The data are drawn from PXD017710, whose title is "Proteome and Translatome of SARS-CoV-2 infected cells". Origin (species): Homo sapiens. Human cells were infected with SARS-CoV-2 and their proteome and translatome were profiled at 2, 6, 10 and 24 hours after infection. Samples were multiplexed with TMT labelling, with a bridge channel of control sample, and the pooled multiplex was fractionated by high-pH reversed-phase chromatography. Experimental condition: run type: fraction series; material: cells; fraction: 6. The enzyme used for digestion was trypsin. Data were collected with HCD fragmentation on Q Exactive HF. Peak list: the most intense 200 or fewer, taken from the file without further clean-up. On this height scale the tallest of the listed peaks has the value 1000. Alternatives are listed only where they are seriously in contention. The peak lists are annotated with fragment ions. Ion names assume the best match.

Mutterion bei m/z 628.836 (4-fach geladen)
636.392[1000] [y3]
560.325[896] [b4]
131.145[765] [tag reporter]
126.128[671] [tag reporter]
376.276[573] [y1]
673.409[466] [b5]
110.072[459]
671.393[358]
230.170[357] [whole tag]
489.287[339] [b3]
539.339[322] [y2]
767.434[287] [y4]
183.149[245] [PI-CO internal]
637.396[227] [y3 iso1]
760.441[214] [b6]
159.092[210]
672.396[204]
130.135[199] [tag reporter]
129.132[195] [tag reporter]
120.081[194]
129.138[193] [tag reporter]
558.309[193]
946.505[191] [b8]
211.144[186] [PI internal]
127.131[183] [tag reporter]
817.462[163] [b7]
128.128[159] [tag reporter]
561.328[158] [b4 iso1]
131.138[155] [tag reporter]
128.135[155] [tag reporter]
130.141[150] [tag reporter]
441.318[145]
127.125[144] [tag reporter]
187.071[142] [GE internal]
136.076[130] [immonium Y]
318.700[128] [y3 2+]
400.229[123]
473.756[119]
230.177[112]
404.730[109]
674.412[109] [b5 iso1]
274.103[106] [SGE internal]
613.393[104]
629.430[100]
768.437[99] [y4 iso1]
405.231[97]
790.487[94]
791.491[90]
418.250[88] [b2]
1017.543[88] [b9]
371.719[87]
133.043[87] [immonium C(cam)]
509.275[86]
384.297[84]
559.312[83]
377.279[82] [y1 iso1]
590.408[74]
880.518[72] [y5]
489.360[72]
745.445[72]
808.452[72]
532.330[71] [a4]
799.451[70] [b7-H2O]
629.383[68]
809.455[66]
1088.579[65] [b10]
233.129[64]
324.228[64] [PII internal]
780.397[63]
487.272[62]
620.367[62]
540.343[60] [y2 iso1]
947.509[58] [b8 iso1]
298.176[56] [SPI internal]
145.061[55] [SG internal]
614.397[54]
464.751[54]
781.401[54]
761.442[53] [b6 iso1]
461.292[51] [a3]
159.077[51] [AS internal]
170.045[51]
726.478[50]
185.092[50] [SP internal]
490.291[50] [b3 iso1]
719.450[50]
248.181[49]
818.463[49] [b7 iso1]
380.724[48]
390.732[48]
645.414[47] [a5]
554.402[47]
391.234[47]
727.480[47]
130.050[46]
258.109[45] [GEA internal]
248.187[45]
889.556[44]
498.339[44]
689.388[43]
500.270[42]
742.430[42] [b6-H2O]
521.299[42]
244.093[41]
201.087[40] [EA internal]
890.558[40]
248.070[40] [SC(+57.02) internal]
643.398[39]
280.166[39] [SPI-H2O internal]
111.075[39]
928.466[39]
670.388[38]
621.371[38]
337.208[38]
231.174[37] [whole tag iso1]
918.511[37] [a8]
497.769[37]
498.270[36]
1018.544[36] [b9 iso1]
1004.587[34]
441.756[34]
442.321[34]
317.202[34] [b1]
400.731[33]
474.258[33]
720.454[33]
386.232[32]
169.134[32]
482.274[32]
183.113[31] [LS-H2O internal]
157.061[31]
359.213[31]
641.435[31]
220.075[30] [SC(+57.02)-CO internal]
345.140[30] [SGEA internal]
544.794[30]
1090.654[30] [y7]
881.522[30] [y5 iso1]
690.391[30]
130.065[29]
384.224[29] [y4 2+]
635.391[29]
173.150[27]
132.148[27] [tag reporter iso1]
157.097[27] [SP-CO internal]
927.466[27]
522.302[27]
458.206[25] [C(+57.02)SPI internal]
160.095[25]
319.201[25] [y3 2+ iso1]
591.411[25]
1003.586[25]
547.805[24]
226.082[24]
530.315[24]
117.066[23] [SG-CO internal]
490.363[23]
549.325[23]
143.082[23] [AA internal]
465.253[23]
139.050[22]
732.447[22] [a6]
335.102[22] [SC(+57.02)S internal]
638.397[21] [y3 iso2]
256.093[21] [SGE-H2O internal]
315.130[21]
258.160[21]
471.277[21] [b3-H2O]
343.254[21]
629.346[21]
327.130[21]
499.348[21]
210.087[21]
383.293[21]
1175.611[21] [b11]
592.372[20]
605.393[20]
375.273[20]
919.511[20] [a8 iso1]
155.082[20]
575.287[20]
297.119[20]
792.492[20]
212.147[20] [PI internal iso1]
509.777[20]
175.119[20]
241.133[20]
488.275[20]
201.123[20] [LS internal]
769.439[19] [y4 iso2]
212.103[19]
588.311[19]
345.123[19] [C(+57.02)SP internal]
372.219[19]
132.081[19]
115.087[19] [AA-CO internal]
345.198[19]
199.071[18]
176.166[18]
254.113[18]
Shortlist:
* (+229.16)-STAALSGEAASC(+57.02)SPIIMPYK(+229.16) [confident, 99%]
Elemental formula: C104[13C]8H184N24[15N]2O34S2 | Monoisotopic mass: 2511.3119 Da | Bonds covered: 17 of 19 | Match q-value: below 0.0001 | Species: Homo sapiens | Neutral mass: 2511.315 Da
Probably mixed in: (+229.16)-EQALHWVAETLK(+229.16) (3+, m/z 628.37): 487.272 b2, 489.360 y2, 558.309 b3, 590.408 y3, 671.393 b4, 719.450 y4, 790.487 y5, 808.452 b5, 889.556 y6